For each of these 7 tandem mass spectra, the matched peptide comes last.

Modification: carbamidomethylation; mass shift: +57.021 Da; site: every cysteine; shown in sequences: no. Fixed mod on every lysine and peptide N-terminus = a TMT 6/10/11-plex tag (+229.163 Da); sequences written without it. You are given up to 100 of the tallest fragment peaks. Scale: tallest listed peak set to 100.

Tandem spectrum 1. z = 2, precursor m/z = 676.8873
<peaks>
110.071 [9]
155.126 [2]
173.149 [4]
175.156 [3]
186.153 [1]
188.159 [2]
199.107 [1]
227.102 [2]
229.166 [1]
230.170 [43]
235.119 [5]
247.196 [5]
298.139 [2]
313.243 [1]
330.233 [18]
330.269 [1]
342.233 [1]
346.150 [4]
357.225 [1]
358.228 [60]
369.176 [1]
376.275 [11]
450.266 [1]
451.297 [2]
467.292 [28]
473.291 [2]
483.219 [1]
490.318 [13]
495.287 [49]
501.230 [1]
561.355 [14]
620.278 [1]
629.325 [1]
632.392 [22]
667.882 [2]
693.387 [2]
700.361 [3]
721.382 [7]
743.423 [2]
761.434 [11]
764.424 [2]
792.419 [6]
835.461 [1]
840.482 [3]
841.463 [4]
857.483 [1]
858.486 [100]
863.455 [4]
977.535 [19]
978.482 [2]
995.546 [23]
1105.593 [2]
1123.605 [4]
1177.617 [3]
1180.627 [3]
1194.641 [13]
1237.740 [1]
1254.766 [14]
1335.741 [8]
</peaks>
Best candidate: QHPEAANK (confident, 99%)
Mods: only the fixed ones | Bonds covered: 7 of 7
Peak labels: y1 = 376.275, y2 = 490.318, y3 = 561.355, y4 = 632.392, y5 = 761.434, y6 = 858.486, y7 = 995.546, b1 = 358.228, b2 = 495.287, b4 = 721.382, b5 = 792.419, b6 = 863.455, y2-NH3 = 473.291, y5-H2O = 743.423, y6-H2O = 840.482, y6-NH3 = 841.463, y7-H2O = 977.535, a1 = 330.233, a2 = 467.292, a4 = 693.387, a5 = 764.424, a6 = 835.461, precursor-H2O^2 = 667.882, int. PE-CO = 199.107, int. PE = 227.102, int. HP = 235.119, int. PEA = 298.139, int. PEAA = 369.176, int. PEAAN = 483.219, imm(H) = 110.071, whole tag = 230.170

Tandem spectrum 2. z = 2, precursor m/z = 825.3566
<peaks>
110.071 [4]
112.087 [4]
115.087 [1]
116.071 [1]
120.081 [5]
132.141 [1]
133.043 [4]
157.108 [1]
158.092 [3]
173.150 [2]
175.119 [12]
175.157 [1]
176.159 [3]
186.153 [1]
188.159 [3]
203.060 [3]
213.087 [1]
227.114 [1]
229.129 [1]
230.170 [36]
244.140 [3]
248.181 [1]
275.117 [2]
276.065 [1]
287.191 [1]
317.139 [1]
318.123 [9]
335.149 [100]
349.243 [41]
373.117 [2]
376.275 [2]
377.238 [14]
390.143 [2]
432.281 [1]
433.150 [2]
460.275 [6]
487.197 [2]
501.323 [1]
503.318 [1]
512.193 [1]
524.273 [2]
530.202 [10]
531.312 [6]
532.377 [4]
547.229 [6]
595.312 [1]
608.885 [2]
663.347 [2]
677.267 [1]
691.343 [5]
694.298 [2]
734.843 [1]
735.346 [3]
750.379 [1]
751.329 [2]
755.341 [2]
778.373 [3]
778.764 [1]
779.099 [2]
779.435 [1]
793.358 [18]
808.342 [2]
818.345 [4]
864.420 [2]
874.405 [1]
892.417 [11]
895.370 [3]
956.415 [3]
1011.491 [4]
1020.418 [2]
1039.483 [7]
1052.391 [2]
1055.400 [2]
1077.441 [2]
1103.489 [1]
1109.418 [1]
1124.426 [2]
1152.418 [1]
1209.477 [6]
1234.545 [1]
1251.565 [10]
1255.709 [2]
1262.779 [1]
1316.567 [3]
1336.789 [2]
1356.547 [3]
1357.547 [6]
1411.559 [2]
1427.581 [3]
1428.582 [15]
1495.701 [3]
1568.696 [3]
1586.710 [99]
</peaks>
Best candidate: FM(+15.99)ACSNFPDCR (confident, 99%)
Mods: oxidation on M2 | Bonds covered: 9 of 10
Peak labels: y1 = 175.119, y2 = 335.149, y4 = 547.229, y5 = 694.298, y6 = 808.342, y7 = 895.370, y8 = 1055.400, b1 = 377.238, b2 = 524.273, b3 = 595.312, b4 = 755.341, b6 = 956.415, b7 = 1103.489, y1-H2O = 157.108, y1-NH3 = 158.092, y2-H2O = 317.139, y2-NH3 = 318.123, y3-NH3 = 433.150, y4-NH3 = 530.202, y5-NH3 = 677.267, y9-NH3 = 1109.418, y10-CH4SO = 1209.477, b2-CH4SO = 460.275, b3-CH4SO = 531.312, b4-CH4SO = 691.343, b5-CH4SO = 778.373, b6-CH4SO = 892.417, b7-CH4SO = 1039.483, b9-CH4SO = 1251.565, a1 = 349.243, precursor-CH4SO^2 = 793.358, int. PDC = 373.117, imm(R-NH3) = 112.087, imm(F) = 120.081, imm(C(cam)) = 133.043, whole tag = 230.170

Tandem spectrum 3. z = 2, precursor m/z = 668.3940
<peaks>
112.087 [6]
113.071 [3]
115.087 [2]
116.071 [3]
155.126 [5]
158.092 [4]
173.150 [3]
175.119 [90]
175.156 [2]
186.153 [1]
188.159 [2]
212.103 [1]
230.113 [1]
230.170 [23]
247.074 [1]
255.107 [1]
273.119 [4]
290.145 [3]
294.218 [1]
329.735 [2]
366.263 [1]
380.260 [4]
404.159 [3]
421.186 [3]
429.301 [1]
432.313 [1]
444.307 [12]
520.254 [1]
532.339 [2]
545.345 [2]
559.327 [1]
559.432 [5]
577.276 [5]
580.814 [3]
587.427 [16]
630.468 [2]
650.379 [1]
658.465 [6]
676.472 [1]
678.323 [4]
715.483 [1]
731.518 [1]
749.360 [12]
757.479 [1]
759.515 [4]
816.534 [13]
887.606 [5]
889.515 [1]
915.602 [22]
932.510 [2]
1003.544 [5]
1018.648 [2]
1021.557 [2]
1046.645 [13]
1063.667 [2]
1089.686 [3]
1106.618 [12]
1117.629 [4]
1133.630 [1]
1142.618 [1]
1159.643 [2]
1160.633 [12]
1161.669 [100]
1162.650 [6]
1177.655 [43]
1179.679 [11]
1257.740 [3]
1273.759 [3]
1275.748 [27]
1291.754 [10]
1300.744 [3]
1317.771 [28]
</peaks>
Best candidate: KATGVMDR (confident, 99%)
Mods: only the fixed ones | Bonds covered: 7 of 7
Peak labels: y1 = 175.119, y2 = 290.145, y3 = 421.186, y4 = 520.254, y5 = 577.276, y6 = 678.323, y7 = 749.360, b1 = 587.427, b2 = 658.465, b3 = 759.515, b4 = 816.534, b5 = 915.602, b6 = 1046.645, b7 = 1161.669, y1-NH3 = 158.092, y2-NH3 = 273.119, y3-NH3 = 404.159, a1 = 559.432, a2 = 630.468, a3 = 731.518, a5 = 887.606, a6 = 1018.648, int. ATG-H2O = 212.103, int. ATG = 230.113, int. MD = 247.074, imm(R-NH3) = 112.087, whole tag = 230.170

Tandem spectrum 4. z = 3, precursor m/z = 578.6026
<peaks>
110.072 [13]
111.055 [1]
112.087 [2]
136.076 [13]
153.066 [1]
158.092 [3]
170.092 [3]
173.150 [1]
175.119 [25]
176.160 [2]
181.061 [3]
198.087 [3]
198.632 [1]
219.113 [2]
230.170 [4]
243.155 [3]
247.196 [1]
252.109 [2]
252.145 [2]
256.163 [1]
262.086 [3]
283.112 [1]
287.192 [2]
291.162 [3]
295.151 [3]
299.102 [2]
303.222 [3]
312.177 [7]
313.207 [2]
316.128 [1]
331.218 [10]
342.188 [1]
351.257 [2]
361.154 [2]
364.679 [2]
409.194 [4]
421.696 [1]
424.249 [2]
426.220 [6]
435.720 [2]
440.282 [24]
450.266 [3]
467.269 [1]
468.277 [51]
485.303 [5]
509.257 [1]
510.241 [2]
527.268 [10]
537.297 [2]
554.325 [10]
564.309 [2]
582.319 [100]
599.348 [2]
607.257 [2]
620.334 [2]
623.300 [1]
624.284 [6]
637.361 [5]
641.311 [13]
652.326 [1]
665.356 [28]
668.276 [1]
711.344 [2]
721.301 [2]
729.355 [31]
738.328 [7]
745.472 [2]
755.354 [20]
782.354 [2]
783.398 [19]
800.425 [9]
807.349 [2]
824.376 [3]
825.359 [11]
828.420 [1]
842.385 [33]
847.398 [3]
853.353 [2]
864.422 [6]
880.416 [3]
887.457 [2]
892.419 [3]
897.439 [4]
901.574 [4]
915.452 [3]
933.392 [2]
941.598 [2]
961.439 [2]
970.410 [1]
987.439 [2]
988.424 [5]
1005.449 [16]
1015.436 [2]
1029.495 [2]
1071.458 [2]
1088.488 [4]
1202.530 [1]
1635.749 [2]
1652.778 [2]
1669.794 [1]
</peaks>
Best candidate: THNM(+15.99)YSNNTNHR (confident, 99%)
Mods: oxidation on M4 | Bonds covered: 11 of 11
Peak labels: y1 = 175.119, y2 = 312.177, y3 = 426.220, y4 = 527.268, y5 = 641.311, y6 = 755.354, y7 = 842.385, y7^2 = 421.696, y8 = 1005.449, b1 = 331.218, b2 = 468.277, b3 = 582.319, b4 = 729.355, b5 = 892.419, y1-NH3 = 158.092, y2-NH3 = 295.151, y3-NH3 = 409.194, y4-H2O = 509.257, y4-NH3 = 510.241, y5-H2O = 623.300, y5-NH3 = 624.284, y6-NH3 = 738.328, y7-H2O = 824.376, y7-NH3 = 825.359, y8-H2O = 987.439, y8-NH3 = 988.424, y9-CH4SO = 1088.488, y10-CH4SO = 1202.530, b2-H2O = 450.266, b3-H2O = 564.309, b4-CH4SO = 665.356, b4-H2O = 711.344, b5-CH4SO = 828.420, b6-CH4SO = 915.452, b6-H2O = 961.439, b7-CH4SO = 1029.495, a1 = 303.222, a2 = 440.282, a3 = 554.325, a5 = 864.422, int. HN = 252.109, int. NM(+15.99) = 262.086, imm(H) = 110.072, imm(R-NH3) = 112.087, imm(Y) = 136.076, whole tag = 230.170

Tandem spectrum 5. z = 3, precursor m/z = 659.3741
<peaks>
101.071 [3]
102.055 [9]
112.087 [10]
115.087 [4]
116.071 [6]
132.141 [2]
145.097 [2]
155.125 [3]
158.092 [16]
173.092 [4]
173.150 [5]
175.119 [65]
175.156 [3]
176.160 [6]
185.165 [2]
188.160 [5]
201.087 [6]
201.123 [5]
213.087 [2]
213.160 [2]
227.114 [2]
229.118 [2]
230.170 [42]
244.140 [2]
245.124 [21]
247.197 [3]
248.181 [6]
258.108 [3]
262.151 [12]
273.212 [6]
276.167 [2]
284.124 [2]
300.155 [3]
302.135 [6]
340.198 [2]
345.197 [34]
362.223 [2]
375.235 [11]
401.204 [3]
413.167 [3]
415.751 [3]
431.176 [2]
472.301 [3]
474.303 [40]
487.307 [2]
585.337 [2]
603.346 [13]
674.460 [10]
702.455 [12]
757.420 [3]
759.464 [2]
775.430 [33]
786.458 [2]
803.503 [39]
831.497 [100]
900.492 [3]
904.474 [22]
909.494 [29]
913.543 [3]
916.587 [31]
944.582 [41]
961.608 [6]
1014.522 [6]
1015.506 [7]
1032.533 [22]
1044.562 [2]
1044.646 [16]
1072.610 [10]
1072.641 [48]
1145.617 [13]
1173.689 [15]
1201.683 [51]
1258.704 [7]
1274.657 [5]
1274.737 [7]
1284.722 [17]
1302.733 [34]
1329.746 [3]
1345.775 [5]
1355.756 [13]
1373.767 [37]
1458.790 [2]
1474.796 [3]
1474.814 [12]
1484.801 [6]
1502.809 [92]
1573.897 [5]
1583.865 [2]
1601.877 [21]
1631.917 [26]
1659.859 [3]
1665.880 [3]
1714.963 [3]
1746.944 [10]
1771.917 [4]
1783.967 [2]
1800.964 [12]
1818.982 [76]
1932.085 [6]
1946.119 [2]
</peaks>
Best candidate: DKEIQETAEVLSR (confident, 99%)
Mods: only the fixed ones | Bonds covered: 12 of 12
Peak labels: y1 = 175.119, y2 = 262.151, y3 = 375.235, y4 = 474.303, y5 = 603.346, y7 = 775.430, y8 = 904.474, y9 = 1032.533, y10 = 1145.617, y11 = 1274.657, y12 = 1631.917, b1 = 345.197, b2 = 702.455, b3 = 831.497, b4 = 944.582, b5 = 1072.641, b6 = 1201.683, b7 = 1302.733, b8 = 1373.767, b9 = 1502.809, b10 = 1601.877, b11 = 1714.963, y1-NH3 = 158.092, y2-H2O = 244.140, y2-NH3 = 245.124, y5-H2O = 585.337, y7-H2O = 757.420, y9-H2O = 1014.522, y9-NH3 = 1015.506, b7-H2O = 1284.722, b8-H2O = 1355.756, b9-H2O = 1484.801, b10-H2O = 1583.865, a2 = 674.460, a3 = 803.503, a4 = 916.587, a5 = 1044.646, a6 = 1173.689, a7 = 1274.737, a8 = 1345.775, a9 = 1474.814, int. TA-CO = 145.097, int. TA = 173.092, int. VL-CO = 185.165, int. AE = 201.087, int. LS = 201.123, int. VL = 213.160, int. EV = 229.118, int. QE = 258.108, int. ETA-H2O = 284.124, int. AEV = 300.155, int. ETA = 302.135, int. TAEV = 401.204, int. ETAE = 431.176, int. KE = 487.307, imm(Q) = 101.071, imm(E) = 102.055, imm(R-NH3) = 112.087, whole tag = 230.170

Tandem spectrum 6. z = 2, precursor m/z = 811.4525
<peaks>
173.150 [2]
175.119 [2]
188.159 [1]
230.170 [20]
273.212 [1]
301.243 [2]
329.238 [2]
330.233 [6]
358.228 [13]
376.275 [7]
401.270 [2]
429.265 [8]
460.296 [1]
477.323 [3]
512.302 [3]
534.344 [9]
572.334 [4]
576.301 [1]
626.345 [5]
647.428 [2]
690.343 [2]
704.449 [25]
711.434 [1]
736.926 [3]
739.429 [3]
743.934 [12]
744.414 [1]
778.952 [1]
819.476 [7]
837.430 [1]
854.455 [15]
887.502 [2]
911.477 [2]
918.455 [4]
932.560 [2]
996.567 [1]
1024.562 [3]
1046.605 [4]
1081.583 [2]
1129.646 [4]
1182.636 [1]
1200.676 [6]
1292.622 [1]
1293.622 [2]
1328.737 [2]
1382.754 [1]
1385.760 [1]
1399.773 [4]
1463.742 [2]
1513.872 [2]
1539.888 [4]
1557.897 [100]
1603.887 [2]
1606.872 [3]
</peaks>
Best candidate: QAM(+15.99)NIDGLGTK (confident, 99%)
Mods: oxidation on M3 | Bonds covered: 10 of 10
Peak labels: y1 = 376.275, y2 = 477.323, y3 = 534.344, y4 = 647.428, y5 = 704.449, y6 = 819.476, y7 = 932.560, y8 = 1046.605, b1 = 358.228, b2 = 429.265, b3 = 576.301, b4 = 690.343, b6 = 918.455, y2-NH3 = 460.296, y9-CH4SO = 1129.646, y10-CH4SO = 1200.676, b3-CH4SO = 512.302, b4-CH4SO = 626.345, b5-CH4SO = 739.429, b6-CH4SO = 854.455, b7-CH4SO = 911.477, b8-CH4SO = 1024.562, b9-CH4SO = 1081.583, b10-CH4SO = 1182.636, a1 = 330.233, a2 = 401.270, whole tag = 230.170

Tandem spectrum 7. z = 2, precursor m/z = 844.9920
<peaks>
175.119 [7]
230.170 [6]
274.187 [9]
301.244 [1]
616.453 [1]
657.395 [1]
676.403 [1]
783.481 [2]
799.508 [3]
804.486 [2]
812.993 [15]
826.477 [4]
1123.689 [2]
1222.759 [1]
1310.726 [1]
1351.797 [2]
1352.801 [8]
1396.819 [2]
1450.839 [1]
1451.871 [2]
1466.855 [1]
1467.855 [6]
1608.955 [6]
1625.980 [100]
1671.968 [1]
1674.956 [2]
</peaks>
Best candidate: M(+15.99)KEPLNVEVR (fairly confident, 90%)
Mods: oxidation on M1 | Bonds covered: 3 of 9
Peak labels: y1 = 175.119, y2 = 274.187, y7 = 826.477, b3-CH4SO = 799.508, b6-CH4SO = 1123.689, b7-CH4SO = 1222.759, b8-CH4SO = 1351.797, precursor-CH4SO^2 = 812.993, whole tag = 230.170

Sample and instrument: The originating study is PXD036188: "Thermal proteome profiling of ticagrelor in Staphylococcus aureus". Organism: Staphylococcus aureus. Digestion: trypsin. MS instrument: Q Exactive.